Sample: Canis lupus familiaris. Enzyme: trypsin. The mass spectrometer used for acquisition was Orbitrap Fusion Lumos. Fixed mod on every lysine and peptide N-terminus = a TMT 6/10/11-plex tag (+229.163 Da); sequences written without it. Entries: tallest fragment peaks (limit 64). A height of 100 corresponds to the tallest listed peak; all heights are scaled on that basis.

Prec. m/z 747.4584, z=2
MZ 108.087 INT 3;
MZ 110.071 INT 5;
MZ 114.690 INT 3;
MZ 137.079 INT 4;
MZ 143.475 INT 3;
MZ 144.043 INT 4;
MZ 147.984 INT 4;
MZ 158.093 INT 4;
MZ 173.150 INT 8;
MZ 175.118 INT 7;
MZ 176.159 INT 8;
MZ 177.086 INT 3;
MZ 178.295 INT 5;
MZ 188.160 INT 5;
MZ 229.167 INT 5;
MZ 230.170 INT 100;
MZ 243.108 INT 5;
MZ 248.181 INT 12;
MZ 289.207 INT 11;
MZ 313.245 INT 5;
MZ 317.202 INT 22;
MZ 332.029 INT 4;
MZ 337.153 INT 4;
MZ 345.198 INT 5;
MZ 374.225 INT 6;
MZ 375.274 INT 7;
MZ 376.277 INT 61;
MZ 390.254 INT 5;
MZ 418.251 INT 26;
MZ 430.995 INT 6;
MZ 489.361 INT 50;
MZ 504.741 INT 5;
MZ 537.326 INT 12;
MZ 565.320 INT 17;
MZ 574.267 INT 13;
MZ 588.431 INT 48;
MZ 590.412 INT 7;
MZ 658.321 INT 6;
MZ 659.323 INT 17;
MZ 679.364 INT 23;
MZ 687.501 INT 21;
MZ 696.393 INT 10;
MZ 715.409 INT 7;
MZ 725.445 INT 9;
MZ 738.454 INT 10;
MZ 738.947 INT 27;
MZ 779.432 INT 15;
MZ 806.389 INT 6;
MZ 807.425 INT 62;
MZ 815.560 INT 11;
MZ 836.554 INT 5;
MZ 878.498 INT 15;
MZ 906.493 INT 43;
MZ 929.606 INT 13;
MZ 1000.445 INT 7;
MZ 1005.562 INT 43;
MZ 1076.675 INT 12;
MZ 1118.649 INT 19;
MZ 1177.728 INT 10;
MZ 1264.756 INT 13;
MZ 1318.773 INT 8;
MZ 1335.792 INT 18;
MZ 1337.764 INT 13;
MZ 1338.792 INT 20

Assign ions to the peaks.
230.170,whole tag
243.108,internal NQ
289.207,a1
317.202,b1
376.277,y1
390.254,a2
418.251,b2
489.361,y2
537.326,a3
565.320,b3
588.431,y3
679.364,b4
687.501,y4
738.454,prec-H2O^2+
738.947,prec-NH3^2+
779.432,a5
807.425,b5
815.560,y5
878.498,a6
906.493,b6
929.606,y6
1005.562,b7
1076.675,y7
1118.649,b8
1177.728,y8

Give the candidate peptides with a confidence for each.
STFNQVVLK (prob. 99%)

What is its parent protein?
Large ribosomal subunit protein eL18 (RPL18, D0VWQ3), residues 41 to 49; it is shared, with other genes numbering 6.

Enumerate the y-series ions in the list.
y1, y2, y3, y4, y5, y6, y7 and y8.

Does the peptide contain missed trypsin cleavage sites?
No missed cleavages.

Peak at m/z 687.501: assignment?
The annotation at m/z 687.501 is y4, which stands for the last 4 residues (VVLK), charge 1+.